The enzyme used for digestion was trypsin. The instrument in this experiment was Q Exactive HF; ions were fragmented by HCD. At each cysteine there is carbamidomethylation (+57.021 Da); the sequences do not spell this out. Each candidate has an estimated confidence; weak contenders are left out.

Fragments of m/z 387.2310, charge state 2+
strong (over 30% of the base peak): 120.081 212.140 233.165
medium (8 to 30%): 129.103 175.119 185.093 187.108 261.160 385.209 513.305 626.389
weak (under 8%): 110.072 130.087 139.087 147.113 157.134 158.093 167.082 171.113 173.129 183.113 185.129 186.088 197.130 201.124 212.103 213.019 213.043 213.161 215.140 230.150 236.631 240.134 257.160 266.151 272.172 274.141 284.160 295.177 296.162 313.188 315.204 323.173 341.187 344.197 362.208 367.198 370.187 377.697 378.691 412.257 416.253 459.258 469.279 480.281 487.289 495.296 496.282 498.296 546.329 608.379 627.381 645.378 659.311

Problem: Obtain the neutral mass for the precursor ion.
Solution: 772.447 Da, found by subtracting 1.00728 from the m/z and multiplying the difference by 2.

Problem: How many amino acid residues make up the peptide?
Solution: It has 7 residues.

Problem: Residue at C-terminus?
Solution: Lysine (K)

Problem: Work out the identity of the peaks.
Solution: y1 +K (147.113) | y3 +PA (315.204) | y4 +T (416.253) | y5 +P (513.305) | y6 +L (626.389) | b2 +FL (261.160) | b4 +PT (459.258) | y1-H2O (129.103) | y1-NH3 (130.087) | y2-NH3 (201.124) | y5-H2O (495.296) | y5-NH3 (496.282) | y6-H2O (608.379) | a2 (233.165) | int PTP (296.162) | int PTPA (367.198) | F immonium (120.081)

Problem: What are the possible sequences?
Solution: FLPTPAK (confidence 99%)

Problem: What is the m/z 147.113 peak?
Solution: What appears at m/z 147.113 is y1, namely the last residue (K), charge 1+.

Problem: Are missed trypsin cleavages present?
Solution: No, none.

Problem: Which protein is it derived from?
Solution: Dynein axonemal heavy chain 2 (dnah2, A0ACD6B7Q1), residues 2680 to 2686.